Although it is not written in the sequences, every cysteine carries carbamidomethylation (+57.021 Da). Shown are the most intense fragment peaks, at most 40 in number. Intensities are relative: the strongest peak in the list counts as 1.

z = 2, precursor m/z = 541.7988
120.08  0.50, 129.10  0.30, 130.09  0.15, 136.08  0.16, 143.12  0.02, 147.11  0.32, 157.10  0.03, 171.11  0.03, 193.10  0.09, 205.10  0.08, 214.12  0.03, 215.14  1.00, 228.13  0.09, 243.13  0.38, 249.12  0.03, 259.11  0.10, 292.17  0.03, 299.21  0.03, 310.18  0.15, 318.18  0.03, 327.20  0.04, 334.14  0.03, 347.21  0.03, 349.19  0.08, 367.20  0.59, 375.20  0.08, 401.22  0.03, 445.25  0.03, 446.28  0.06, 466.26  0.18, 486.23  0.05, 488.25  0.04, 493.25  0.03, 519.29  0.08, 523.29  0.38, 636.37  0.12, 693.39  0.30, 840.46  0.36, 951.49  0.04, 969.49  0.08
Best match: IEFGLGVGYK
Assignment confidence: 0.99
Could also be: none close
Modified residues: none | Molecular formula: C52H79N11O14 | Monoisotopic mass: 1081.5808 Da | Precursor mass error: +2.1 ppm | Bonds covered: 9 of 9 | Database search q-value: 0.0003 | Species: Treponema denticola | Measured neutral mass: 1081.583 Da | Order not fixed by the main ion series: none
Marked peaks:
| m/z | ion |
|---|---|
| 120.08 | imm. F |
| 129.10 | y1-H2O |
| 130.09 | y1-NH3 |
| 136.08 | imm. Y |
| 143.12 | internal-GL-CO |
| 147.11 | y1 |
| 157.10 | internal-GV |
| 171.11 | internal-GL |
| 205.10 | internal-FG |
| 214.12 | internal-GVG |
| 215.14 | a2 |
| 228.13 | internal-GLG |
| 243.13 | b2 |
| 292.17 | y2-H2O |
| 310.18 | y2 |
| 318.18 | internal-FGL |
| 327.20 | internal-GLGV |
| 334.14 | internal-EFG |
| 349.19 | y3-H2O |
| 367.20 | y3 |
| 375.20 | internal-FGLG |
| 466.26 | y4 |
| 523.29 | y5 |
| 636.37 | y6 |
| 693.39 | y7 |
| 840.46 | y8 |
| 951.49 | y9-H2O |
| 969.49 | y9 |

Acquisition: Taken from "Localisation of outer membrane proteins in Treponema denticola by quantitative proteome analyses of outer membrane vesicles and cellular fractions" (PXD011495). Organism: Treponema denticola ATCC 35405. Sample details: strain: ATCC 35405. Enzyme: trypsin. Run on Q Exactive, fragmented with HCD.